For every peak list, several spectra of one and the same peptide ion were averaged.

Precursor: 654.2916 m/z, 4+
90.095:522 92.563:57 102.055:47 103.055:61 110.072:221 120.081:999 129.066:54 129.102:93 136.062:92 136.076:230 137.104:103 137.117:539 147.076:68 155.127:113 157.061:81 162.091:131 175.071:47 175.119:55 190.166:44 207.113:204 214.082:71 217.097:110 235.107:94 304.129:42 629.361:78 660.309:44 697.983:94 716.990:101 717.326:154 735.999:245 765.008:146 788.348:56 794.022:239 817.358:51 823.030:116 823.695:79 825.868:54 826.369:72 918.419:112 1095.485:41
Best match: FSSSGGGGGGGRFSSSSGYGGGSSRVCGR (confidence 0.90)
PTMs: none
Elemental formula: C104H160N38O40S
Monoisotopic mass: 2613.1375 Da
Intensity explained: 58%
Order not fixed by the main ion series: G7-R12, F13-G28
Assignments: [(120.081, "imm F"), (136.076, "imm Y"), (147.076, "int(SS-CO)"), (157.061, "int(SS-H2O)"), (175.071, "int(SS)"), (175.119, "y1"), (207.113, "a2"), (217.097, "b2-H2O"), (235.107, "b2"), (304.129, "b3-H2O"), (697.983, "y23+++"), (716.990, "y24+++"), (717.326, "y24+++ isotope"), (735.999, "y25+++"), (765.008, "y26+++"), (794.022, "y27+++"), (817.358, "y17-NH3++"), (823.030, "y28+++"), (825.868, "y17++"), (826.369, "y17++ isotope"), (918.419, "y10-NH3")]

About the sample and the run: Organism: Escherichia coli. The data were collected using HCD fragmentation.